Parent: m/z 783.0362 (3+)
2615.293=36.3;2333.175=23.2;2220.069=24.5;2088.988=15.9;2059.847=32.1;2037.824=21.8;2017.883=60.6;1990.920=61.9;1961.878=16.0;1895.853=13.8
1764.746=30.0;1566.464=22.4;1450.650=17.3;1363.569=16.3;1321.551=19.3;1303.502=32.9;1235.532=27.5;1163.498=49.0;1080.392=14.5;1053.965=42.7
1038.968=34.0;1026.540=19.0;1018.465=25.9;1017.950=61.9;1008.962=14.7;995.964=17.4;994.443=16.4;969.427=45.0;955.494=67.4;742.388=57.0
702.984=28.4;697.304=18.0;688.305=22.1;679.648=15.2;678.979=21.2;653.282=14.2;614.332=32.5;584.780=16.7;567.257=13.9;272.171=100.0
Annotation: 272.17 -> y2, 955.49 -> y9, 1017.95 -> y20^2, 2017.88 -> y20-NH3, 742.39 -> y6, 1163.50 -> b12, 969.43 -> y19^2, 614.33 -> y5, 1321.55 -> b14, 1026.54 -> y10, 1008.96 -> y20-H2O^2
Sequence: AGIAPLTTDGVNASAGGVQINDPR, carrying an iron(III) ion in place of three protons (+52.911 Da) at an undetermined site (confidence 0.40)
Neutral mass: 2346.087 Da

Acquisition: Sample source (organism): Flavobacterium johnsoniae. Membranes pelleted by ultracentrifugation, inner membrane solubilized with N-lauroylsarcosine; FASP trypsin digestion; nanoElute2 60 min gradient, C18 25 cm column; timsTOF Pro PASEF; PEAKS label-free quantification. Enzymatic digestion was performed using trypsin. Spectra were acquired on timsTOF Pro.